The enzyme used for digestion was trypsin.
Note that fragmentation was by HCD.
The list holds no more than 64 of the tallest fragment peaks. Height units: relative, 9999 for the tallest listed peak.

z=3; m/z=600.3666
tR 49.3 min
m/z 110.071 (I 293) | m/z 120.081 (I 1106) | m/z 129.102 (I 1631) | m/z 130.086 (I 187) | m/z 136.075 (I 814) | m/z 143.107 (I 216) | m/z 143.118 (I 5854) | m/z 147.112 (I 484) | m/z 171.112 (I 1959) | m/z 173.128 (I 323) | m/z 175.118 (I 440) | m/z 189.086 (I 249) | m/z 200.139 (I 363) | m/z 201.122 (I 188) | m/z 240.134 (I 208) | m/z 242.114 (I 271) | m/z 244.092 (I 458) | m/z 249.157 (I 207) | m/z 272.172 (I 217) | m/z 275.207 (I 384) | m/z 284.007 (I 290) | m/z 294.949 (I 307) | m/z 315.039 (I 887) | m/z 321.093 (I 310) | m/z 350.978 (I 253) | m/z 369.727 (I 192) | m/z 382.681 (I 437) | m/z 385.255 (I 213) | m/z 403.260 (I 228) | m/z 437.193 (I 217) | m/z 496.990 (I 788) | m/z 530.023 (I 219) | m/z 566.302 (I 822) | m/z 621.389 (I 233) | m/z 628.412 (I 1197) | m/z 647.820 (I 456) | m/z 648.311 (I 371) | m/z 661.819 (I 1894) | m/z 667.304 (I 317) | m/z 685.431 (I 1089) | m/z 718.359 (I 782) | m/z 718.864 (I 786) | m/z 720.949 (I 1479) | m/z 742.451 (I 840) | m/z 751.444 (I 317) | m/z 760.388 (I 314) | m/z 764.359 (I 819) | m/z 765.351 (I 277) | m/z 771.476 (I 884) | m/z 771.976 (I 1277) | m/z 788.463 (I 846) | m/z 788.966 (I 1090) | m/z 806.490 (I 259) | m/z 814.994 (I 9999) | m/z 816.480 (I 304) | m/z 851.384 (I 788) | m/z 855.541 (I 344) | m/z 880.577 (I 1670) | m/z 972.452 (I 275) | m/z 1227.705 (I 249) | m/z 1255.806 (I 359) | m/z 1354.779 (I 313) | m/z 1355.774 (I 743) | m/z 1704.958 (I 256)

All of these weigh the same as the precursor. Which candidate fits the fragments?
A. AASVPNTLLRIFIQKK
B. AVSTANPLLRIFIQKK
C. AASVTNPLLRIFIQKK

Option B: AVSTANPLLRIFIQKK.

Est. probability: 0.99
Assigned peaks: 147.112 [y1], 275.207 [y2], 403.260 [y3], 1255.806 [y10], 628.412 [y10++], 685.431 [y11++], 720.949 [y12++], 771.476 [y13++], 814.994 [y14++], 171.112 [b2], 129.102 [y1-H2O], 130.086 [y1-NH3], 385.255 [y3-H2O], 806.490 [y14-NH3++], 240.134 [b3-H2O], 143.118 [a2], 189.086 [int ST], 120.081 [immonium F], 771.976 [y13++ isotope]